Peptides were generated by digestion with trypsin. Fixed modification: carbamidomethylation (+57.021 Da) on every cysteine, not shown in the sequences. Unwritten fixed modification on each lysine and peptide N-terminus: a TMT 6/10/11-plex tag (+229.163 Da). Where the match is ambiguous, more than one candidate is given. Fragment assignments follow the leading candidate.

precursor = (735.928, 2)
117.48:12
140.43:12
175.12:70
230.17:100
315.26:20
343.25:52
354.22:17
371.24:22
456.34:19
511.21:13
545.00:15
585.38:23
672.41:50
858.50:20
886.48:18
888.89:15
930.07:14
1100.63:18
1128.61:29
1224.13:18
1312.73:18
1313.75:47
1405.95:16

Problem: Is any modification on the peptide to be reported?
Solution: The answer is no.

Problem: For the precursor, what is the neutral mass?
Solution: The calculation (m/z − 1.00728) × 2 returns 1469.841 Da.

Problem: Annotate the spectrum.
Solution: y1 +R at 175.12, y3 +PV at 371.24, y7 at 886.48, y9 +IE at 1128.61, b1 +L at 343.25, b2 +I at 456.34, b3 +E at 585.38, b4 +S at 672.41, y3-NH3 at 354.22, a1 at 315.26, intact tag at 230.17

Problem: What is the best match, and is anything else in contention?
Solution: LIESWLEPVR
Reliability: 99%
Close rivals: none

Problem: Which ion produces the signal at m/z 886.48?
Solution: m/z 886.48 is identified as y7, representing the last 7 residues (SWLEPVR), charge 1+.